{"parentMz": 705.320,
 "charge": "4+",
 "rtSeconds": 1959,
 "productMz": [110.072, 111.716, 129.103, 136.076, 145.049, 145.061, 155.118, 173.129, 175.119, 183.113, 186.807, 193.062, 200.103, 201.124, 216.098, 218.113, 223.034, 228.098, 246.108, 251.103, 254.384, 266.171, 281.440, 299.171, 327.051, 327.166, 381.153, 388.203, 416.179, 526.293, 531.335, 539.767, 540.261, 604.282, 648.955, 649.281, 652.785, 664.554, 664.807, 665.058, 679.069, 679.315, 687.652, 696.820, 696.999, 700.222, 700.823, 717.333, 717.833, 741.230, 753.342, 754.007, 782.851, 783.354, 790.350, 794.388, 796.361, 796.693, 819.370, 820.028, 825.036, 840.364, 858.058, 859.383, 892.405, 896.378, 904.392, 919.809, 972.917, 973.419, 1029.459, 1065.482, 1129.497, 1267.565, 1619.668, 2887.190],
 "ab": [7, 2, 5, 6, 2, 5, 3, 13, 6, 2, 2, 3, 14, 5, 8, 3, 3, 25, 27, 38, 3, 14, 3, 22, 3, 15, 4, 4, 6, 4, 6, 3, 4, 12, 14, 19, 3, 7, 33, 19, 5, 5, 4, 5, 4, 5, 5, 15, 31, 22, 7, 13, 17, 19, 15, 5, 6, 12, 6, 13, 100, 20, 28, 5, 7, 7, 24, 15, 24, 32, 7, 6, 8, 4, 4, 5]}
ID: SGTVSQEALHQDMPEESSEEDSLRR via the M+1 peak [fairly high]
Modifications: none
Formula: C112H181N35O48S
Calculated mass: 2816.2519 Da
Intensity explained: 58%
Protein's organism: Homo sapiens
Order not fixed by the main ion series: S1-G2, S5-Q6, E7-A8, P14-E15, S17-E19, E20-D21, S22-R24
Ions assigned:
mz,ion
110.072,Imm-H
145.061,b2
173.129,int. TV-CO
175.119,y1
183.113,int. TV-H2O
201.124,int. TV
216.098,int. SQ
218.113,a3
228.098,b3-H2O
246.108,b3
266.171,y4++
327.166,b4-H2O
381.153,int. HQD
388.203,y6++
416.179,int. SQEA
531.335,y4
539.767,y9++
604.282,y10++
648.955,y16+++
700.823,precursor-NH3++++
717.333,y12++
717.833,y12++ 13C
753.342,y19+++
782.851,y13++
783.354,y13++ 13C
825.036,y21+++
840.364,y14++
858.058,y22+++
904.392,y15++
972.917,y16++
973.419,y16++ 13C
1029.459,y17++
1129.497,y19++

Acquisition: The sample derives from Homo sapiens. The sample was digested using trypsin. These are HCD spectra.